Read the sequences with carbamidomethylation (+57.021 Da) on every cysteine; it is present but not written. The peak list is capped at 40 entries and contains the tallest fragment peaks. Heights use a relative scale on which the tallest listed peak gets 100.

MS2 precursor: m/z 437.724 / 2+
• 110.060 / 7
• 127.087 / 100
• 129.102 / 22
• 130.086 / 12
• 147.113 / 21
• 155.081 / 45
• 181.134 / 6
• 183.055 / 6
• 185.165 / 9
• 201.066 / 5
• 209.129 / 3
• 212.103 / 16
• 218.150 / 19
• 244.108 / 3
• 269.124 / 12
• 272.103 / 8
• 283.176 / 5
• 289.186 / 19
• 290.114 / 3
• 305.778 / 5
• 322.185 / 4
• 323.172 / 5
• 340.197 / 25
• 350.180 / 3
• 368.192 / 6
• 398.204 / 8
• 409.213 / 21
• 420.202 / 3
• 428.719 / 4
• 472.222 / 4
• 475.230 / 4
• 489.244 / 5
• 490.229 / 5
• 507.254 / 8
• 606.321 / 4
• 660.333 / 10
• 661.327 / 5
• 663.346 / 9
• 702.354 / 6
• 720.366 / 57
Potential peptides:
1) GPGGVW[+31.9898]AAK 90%
Modifications: dioxidation on W6
Chemical formula: C39H59N11O12
Share of listed intensity explained: 80%
Taxon: Homo sapiens
Order taken from the database: none
Assigned peaks:
m/z 147.113: y1
m/z 218.150: y2
m/z 289.186: y3
m/z 507.254: y4
m/z 606.321: y5
m/z 663.346: y6
m/z 720.366: y7
m/z 409.213: y8++
m/z 155.081: b2
m/z 212.103: b3
m/z 269.124: b4
m/z 368.192: b5
m/z 129.102: y1-H2O
m/z 130.086: y1-NH3
m/z 489.244: y4-H2O
m/z 490.229: y4-NH3
m/z 350.180: b5-H2O
m/z 127.087: a2
m/z 340.197: a5
m/z 428.719: precursor-H2O++
m/z 290.114: internal W[+31.9898]A

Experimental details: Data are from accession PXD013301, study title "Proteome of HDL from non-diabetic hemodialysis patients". Species: Homo sapiens. Recorded for this sample: material: HDL from plasma; clinical group: healthy control (potential kidney donor). The digesting enzyme was trypsin. Mass spectrometer used: Q Exactive.